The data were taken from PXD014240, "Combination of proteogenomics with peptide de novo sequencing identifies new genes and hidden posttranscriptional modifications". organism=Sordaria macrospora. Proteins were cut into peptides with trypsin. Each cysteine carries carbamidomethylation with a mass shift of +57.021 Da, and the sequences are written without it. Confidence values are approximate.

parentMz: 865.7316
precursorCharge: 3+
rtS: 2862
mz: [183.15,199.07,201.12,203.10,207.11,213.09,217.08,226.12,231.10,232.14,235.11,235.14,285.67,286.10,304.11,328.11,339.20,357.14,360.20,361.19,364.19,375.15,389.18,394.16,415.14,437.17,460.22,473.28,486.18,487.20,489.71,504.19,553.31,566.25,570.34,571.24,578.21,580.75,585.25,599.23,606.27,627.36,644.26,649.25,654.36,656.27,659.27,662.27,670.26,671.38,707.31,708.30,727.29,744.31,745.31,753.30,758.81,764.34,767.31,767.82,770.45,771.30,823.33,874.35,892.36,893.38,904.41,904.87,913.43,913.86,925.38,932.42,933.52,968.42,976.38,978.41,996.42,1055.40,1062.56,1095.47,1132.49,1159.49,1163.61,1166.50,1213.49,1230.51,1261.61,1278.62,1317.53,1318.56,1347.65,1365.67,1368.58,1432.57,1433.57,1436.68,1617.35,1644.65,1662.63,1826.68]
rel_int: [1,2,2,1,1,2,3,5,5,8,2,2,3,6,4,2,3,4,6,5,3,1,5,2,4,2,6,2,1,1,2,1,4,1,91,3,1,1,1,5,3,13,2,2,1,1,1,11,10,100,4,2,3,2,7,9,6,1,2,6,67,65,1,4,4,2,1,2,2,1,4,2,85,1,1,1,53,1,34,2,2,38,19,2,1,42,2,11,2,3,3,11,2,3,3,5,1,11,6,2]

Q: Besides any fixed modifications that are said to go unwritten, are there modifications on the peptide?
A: Yes, it is modified: oxidation on M3.

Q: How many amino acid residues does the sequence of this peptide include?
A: The peptide is 24 residues long.

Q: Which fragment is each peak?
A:
mz,ion
232.14,y2 +GR
360.20,y3 +Q
473.28,y4 +L
570.34,y5 +P
285.67,y5++
671.38,y6 +T
770.45,y7 +V
933.52,y8 +Y
1062.56,y9 +E
1163.61,y10 +T
1278.62,y11 +D
1365.67,y12 +S
1436.68,y13 +A
599.23,b5
670.26,b6 +A
771.30,b7 +T
925.38,b9 +PG
996.42,b10 +A
1159.49,b11 +Y
1230.51,b12 +A
1317.53,b13 +S
659.27,b13++
1432.57,b14 +D
767.31,b15++ +T
553.31,y5-NH3
654.36,y6-NH3
1261.61,y11-NH3
1347.65,y12-H2O
606.27,b6-CH4SO
707.31,b7-CH4SO
753.30,b7-H2O
932.42,b10-CH4SO
978.41,b10-H2O
489.71,b10-H2O++
571.24,b11-H2O++
1213.49,b12-NH3
1368.58,b14-CH4SO
758.81,b15-NH3++
1644.65,b16-H2O
823.33,b16-NH3++
904.87,b17-NH3++
199.07,DT-H2O internal
201.12,VT internal
203.10,TE-CO internal
207.11,AY-CO internal
213.09,TE-H2O internal
217.08,DT internal
226.12,PGA internal
231.10,TE internal
235.11,AY internal
286.10,SDT-H2O internal
304.11,SDT internal
339.20,PLQ internal
364.19,YVT internal
375.15,ASDT internal
389.18,PGAY internal
394.16,TEY internal
437.17,YASD internal
460.22,PGAYA internal
1433.57,b14 13C

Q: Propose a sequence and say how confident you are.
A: DAM[Oxidation]QHATPGAYASDTEYVTPLQGR
Reliability: 99%

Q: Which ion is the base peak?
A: The peak at m/z 671.38 is y6: the last 6 residues (TPLQGR), charge 1+.